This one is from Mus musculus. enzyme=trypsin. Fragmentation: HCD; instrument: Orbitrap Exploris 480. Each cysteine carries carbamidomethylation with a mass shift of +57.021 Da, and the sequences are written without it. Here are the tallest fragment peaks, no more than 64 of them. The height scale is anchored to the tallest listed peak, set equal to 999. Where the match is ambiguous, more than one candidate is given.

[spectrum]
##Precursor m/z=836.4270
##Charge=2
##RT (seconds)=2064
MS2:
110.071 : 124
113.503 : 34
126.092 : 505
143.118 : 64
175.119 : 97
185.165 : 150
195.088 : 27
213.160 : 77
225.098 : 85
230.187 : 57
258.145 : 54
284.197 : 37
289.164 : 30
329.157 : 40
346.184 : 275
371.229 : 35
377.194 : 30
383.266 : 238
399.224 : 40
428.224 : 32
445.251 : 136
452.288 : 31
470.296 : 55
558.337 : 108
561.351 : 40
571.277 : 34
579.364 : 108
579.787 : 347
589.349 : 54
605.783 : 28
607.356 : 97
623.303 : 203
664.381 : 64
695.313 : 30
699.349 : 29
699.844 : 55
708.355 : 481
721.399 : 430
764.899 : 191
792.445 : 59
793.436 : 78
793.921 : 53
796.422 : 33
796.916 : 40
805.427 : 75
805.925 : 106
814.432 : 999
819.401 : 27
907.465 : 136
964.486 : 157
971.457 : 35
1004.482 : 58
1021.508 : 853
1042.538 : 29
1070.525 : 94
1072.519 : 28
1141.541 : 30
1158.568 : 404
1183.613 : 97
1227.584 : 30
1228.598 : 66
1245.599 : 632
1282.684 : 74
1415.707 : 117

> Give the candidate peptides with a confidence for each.
VLK[+86.0004]SHGQDYLVGNR, probability 0.99

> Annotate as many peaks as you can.
175.119: y1; 289.164: y2; 346.184: y3; 445.251: y4; 558.337: y5; 721.399: y6; 964.486: y8; 1021.508: y9; 1158.568: y10; 579.787: y10(2+); 1245.599: y11; 623.303: y11(2+); 213.160: b2; 329.157: y3-17; 428.224: y4-17; 1004.482: y9-17; 1141.541: y10-17; 571.277: y10-17(2+); 819.401: b7-17; 185.165: a2; 195.088: internal HG; 225.098: internal SH; 110.071: imm H

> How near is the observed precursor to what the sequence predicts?
theoretical_mz=836.4261; error=+1.1 ppm.